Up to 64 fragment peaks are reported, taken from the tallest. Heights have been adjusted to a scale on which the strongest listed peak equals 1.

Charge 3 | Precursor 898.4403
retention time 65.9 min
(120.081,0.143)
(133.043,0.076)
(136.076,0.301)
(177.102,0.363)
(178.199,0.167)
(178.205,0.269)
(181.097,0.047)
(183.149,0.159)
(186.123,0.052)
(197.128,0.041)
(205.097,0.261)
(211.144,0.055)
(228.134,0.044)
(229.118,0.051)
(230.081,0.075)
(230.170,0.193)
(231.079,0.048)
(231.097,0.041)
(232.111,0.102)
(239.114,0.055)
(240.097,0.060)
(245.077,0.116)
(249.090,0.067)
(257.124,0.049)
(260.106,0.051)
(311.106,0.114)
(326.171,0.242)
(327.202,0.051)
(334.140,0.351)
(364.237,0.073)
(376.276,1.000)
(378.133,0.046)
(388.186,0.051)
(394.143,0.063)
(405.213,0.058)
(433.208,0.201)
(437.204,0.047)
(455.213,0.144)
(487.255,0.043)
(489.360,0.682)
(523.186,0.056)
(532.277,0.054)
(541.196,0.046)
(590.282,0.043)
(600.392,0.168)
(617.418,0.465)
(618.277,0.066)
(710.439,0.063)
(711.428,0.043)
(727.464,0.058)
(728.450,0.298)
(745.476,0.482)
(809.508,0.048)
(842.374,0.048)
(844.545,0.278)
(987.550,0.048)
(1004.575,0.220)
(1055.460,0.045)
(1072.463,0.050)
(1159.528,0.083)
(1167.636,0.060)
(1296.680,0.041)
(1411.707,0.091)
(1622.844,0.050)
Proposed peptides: {"GFEVVYM[Oxidation]TEPIDEYC[Carbamidomethyl]VQQLK[TMT6plex]": "99%"}
Mods: oxidation on M7, carbamidomethylation on C15 and a TMT 6/10/11-plex tag on K20 | Precursor mass error: +0.9 ppm | Matched intensity: 83% | Bonds covered: 15 of 19 | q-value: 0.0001 | From protein: Heat shock protein HSP 90-beta (Hsp90ab1, P11499) | Residues: 507-526 | Species: Mus musculus | Measured neutral mass: 2692.299 Da
Fragment matches:
120.081 → imm. F
133.043 → imm. C(cam)
136.076 → imm. Y
177.102 → a2
183.149 → internal-PI-CO
205.097 → b2
211.144 → internal-PI
228.134 → internal-VQ
229.118 → internal-EV
230.170 → whole tag
231.079 → internal-M[Oxidation]T-H2O
231.097 → internal-TE
232.111 → internal-C[Carbamidomethyl]V-CO
245.077 → internal-DE
249.090 → internal-M[Oxidation]T
257.124 → internal-QQ
260.106 → internal-C[Carbamidomethyl]V
311.106 → internal-YM[Oxidation]
326.171 → internal-PID
334.140 → b3
376.276 → y1
378.133 → internal-M[Oxidation]TE
405.213 → a4
433.208 → b4
455.213 → internal-EPID
489.360 → y2
532.277 → b5
541.196 → internal-YM[Oxidation]TE
600.392 → y3-NH3
617.418 → y3
618.277 → internal-PIDEY
727.464 → y4-H2O
728.450 → y4-NH3
745.476 → y4
842.374 → b7
844.545 → y5
987.550 → y6-NH3
1004.575 → y6
1072.463 → b9
1167.636 → y7
1296.680 → y8
1411.707 → y9

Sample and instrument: Species: Mus musculus. The sample: run type: fraction series; material: liver; genotype: Hlcs floxed; time: 24 h fasted; tmt mix: eGFP-injected control and iCre-injected Hlcs liver knockout; fraction: 18. Cleaved with trypsin. Run on Orbitrap Fusion Lumos, fragmented with HCD.